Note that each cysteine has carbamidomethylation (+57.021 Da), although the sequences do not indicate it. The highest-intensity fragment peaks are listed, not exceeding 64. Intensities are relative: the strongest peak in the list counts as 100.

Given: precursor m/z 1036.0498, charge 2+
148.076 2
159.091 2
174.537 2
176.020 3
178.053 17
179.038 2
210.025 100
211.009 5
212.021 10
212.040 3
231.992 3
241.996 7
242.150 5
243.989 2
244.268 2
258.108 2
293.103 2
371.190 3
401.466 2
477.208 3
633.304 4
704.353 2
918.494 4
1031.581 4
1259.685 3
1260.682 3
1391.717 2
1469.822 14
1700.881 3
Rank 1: LQESGSPIDLITLAESLER
ID confidence: 90%
Modified residues: none; Precursor mass error: +0.3 ppm; Intensity explained: 19%; Bonds covered: 7 of 18; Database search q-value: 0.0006; Source protein: Replicative DNA helicase DnaB (dnaB, Q8X5V3); Position in protein: 75-93; Organism: Escherichia coli; Observed mass: 2070.085 Da; Order taken from the database: L1-Q2, S4-S6, P7-I8, D9-L10, T12-L13, A14-R19
Marked peaks: 704.353 = y6, 918.494 = y8, 1031.581 = y9, 1259.685 = y11, 1469.822 = y13, 1700.881 = y16, 242.150 = b2, 371.190 = b3, 1260.682 = y11 iso1

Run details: The material is from Escherichia coli. Digest: trypsin. The mass spectrometer was Q Exactive.